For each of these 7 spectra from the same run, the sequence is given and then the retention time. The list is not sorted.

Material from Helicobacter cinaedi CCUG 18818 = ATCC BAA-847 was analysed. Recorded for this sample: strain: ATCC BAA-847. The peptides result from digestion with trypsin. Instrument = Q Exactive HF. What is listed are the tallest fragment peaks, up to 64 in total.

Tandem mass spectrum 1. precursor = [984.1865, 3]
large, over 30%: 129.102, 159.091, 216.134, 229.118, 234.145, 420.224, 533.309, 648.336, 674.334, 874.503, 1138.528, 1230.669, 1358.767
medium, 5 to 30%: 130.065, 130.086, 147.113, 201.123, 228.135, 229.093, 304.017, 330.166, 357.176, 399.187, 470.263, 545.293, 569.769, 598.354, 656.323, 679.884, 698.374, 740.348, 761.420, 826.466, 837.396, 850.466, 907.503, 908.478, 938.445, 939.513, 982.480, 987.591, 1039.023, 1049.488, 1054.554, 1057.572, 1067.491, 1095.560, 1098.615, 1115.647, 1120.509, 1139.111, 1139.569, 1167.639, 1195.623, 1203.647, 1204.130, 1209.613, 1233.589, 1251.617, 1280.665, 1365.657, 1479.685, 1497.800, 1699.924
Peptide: LDTSKEYTEAINNIKDQLLIDLWSK
Posterior probability: 99%
Other candidates: none found
Peak assignments: 129.102: y1-H2O, 234.145: y2, 420.224: y3, 1230.669: y10, 159.091: immonium W, 533.309: y4, 648.336: y5, 1358.767: y11, 216.134: y2-H2O, 229.118: b2, 1138.528: b10, 874.503: y7, 674.334: b6, 761.420: y6, 147.113: y1, 1139.111: y19(2+), 837.396: b7, 1251.617: b11, 1067.491: b9, 987.591: y8, 656.323: b6-H2O, 1203.647: y20(2+), 679.884: y11(2+), 1209.613: b21(2+), 1115.647: y9, 1057.572: y18(2+), 399.187: b4-H2O, 569.769: b10(2+), 229.093: int(NN), 130.086: y1-NH3, 740.348: b13(2+), 330.166: b3, 201.123: a2, 850.466: y14(2+), 1098.615: y9-NH3, 1039.023: b18(2+), 357.176: int(DQL), 982.480: b17(2+), 1095.560: b19(2+), 1365.657: b12, 1479.685: b13, 545.293: b5, 1233.589: b11-H2O, 228.135: int(IN), 470.263: int(DQLL), 938.445: b8, 1120.509: b10-H2O, 1049.488: b9-H2O, 1699.924: y14
Retention time: 121.9 min

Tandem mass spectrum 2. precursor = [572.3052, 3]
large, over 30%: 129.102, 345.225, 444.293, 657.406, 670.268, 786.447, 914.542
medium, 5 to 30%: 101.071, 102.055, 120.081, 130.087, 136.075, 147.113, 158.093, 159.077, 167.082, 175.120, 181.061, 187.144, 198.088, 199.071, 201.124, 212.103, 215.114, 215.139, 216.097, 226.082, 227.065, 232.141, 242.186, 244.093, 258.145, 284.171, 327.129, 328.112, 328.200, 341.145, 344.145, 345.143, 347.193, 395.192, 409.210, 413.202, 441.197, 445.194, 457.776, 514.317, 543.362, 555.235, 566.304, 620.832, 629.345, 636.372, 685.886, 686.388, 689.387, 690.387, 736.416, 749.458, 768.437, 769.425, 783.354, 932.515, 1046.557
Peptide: QDTLDDLKENVVLGR
Posterior probability: 99%
Other candidates: none found
Peak assignments: 786.447: y7, 444.293: y4, 657.406: y6, 345.225: y3, 670.268: b6-H2O, 914.542: y8, 543.362: y5, 232.141: y2, 457.776: y8(2+), 244.093: b2, 187.144: int(TL-CO), 629.345: y11(2+), 514.317: y9(2+), 175.120: y1, 226.082: b2-H2O, 344.145: int(LDD), 327.129: b3-H2O, 328.112: b3-NH3, 783.354: b7-H2O, 227.065: b2-NH3, 769.425: y7-NH3, 216.097: a2, 620.832: y11-NH3(2+), 242.186: int(LK), 768.437: y7-H2O, 736.416: y13(2+), 101.071: a1, 215.114: y2-NH3, 215.139: int(TL), 102.055: immonium E, 686.388: y12(2+) isotope, 445.194: int(DTLD), 441.197: b4-NH3, 328.200: y3-NH3, 566.304: precursor-H2O(3+), 345.143: b3, 158.093: y1-NH3, 258.145: int(KE), 685.886: y12(2+)
Retention time: 88.8 min

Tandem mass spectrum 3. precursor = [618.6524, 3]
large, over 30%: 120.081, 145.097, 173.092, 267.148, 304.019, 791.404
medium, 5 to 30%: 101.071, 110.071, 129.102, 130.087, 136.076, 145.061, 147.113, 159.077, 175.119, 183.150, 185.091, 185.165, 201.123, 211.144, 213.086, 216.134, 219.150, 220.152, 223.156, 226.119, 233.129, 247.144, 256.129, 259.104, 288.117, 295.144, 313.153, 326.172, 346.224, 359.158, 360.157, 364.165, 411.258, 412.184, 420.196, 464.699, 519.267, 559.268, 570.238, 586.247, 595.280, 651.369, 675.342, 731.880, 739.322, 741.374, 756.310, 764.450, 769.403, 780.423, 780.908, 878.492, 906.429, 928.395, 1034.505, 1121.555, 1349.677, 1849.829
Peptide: FFPLDLSKDPVYQER
Posterior probability: 99%
Other candidates: none found
Peak assignments: 120.081: immonium F, 791.404: y6, 267.148: a2, 326.172: int(PLD), 595.280: y4, 136.076: immonium Y, 906.429: y7, 295.144: b2, 1121.555: y9, 175.119: y1, 675.342: y11(2+), 731.880: y12(2+), 101.071: immonium Q, 1349.677: y11
Retention time: 107.3 min

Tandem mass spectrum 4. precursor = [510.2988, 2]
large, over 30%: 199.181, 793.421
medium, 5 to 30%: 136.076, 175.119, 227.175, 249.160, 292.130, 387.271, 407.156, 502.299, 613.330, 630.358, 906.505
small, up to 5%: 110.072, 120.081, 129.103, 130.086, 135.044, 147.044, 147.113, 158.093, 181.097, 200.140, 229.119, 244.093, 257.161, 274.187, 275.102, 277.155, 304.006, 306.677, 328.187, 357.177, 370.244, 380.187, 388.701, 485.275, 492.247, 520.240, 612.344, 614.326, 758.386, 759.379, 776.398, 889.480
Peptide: ILYQDLVR
Posterior probability: 99%
Other candidates: none found
Peak assignments: 793.421: y6, 199.181: a2, 906.505: y7, 630.358: y5, 136.076: immonium Y, 387.271: y3, 502.299: y4, 227.175: b2, 175.119: y1, 613.330: y5-NH3, 407.156: int(YQD), 249.160: int(LY-CO), 292.130: int(YQ), 776.398: y6-NH3, 520.240: int(LYQD), 274.187: y2, 257.161: y2-NH3, 357.177: int(QDL), 485.275: y4-NH3, 612.344: y5-H2O, 229.119: int(DL), 244.093: int(QD), 158.093: y1-NH3, 889.480: y7-NH3, 328.187: int(DLV), 277.155: int(LY), 370.244: y3-NH3, 306.677: y5-H2O(2+), 388.701: y6-NH3(2+)
Retention time: 79.9 min

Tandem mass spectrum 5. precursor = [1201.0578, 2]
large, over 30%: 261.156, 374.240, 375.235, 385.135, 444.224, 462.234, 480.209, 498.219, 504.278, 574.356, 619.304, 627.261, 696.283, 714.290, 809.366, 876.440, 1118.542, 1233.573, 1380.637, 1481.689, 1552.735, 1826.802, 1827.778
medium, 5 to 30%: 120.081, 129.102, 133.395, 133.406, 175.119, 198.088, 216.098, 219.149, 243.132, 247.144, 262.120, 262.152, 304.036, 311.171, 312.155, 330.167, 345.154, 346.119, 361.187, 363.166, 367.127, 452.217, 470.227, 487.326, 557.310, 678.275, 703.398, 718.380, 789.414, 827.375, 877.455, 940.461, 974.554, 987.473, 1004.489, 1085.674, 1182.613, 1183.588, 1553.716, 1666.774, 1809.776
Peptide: VFNTIC(cam)NATFDNQSAVDELSR
Posterior probability: 99%
Other candidates: none found
Peak assignments: 1481.689: y13, 1118.542: y10, 1380.637: y12, 1233.573: y11, 619.304: y5, 504.278: y4, 444.224: b4-H2O, 1826.802: y16, 876.440: y8, 1552.735: y14, 462.234: b4, 375.235: y3, 789.414: y7, 247.144: b2, 262.152: y2, 1666.774: y15, 718.380: y6, 175.119: y1, 216.098: int(NT), 345.154: int(FNT-H2O), 361.187: b3, 557.310: b5-H2O, 219.149: a2, 1809.776: y16-NH3, 363.166: int(FNT), 1004.489: y9, 243.132: int(EL), 198.088: int(NT-H2O), 120.081: immonium F, 312.155: int(ELS-H2O), 346.119: int(C(cam)NA), 987.473: y9-NH3, 262.120: int(FN), 330.167: int(ELS)
Retention time: 105.2 min

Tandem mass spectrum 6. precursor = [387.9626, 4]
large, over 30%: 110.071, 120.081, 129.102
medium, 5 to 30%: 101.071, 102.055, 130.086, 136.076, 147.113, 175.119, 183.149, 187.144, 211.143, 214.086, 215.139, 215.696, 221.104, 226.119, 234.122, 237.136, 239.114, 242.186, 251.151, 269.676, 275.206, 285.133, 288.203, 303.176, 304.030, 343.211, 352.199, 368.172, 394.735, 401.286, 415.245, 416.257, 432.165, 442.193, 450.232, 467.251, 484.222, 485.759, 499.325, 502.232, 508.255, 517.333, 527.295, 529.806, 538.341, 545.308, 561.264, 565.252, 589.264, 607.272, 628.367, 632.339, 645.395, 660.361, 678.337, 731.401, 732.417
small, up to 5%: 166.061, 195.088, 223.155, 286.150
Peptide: IEDKFSPSQELKK
Posterior probability: 99%
Other candidates: none found
Peak assignments: 129.102: y1-H2O, 120.081: immonium F, 147.113: y1, 130.086: y1-NH3, 732.417: y6, 628.367: y5-NH3, 517.333: y4, 215.139: a2, 102.055: immonium E, 275.206: y2, 442.193: int(PSQE), 101.071: immonium Q, 415.245: y7(2+), 645.395: y5, 499.325: y4-H2O
Retention time: 44.5 min

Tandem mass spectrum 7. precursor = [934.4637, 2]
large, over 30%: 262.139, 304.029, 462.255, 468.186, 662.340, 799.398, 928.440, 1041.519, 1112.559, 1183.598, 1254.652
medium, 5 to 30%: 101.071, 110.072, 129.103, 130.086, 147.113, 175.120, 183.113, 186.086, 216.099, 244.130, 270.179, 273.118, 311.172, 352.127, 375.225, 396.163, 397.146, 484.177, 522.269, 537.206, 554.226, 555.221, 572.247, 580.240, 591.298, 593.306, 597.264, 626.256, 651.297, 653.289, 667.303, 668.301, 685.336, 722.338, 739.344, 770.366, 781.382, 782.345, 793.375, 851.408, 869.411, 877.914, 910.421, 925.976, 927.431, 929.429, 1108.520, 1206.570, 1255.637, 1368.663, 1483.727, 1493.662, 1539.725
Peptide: ISQGNNAAAIEHAESLDK
Posterior probability: 99%
Other candidates: none found
Peak assignments: 1183.598: y11, 1112.559: y10, 928.440: y8, 799.398: y7, 1041.519: y9, 662.340: y6, 262.139: y2, 1254.652: y12, 462.255: y4, 101.071: immonium Q, 591.298: y5, 1539.725: y15, 147.113: y1, 1368.663: y13, 668.301: b7-NH3, 311.172: b3-H2O, 877.914: y17(2+), 910.421: y8-H2O, 375.225: y3, 129.103: y1-H2O, 869.411: y17-NH3(2+), 216.099: int(SQ), 130.086: y1-NH3, 667.303: b7-H2O, 770.366: y15(2+), 597.264: b6-NH3, 685.336: b7, 1206.570: b12, 781.382: y7-H2O, 186.086: int(QG), 273.118: int(SQG), 183.113: b2-H2O, 110.072: immonium H, 739.344: b8-NH3, 244.130: y2-H2O
Retention time: 55.6 min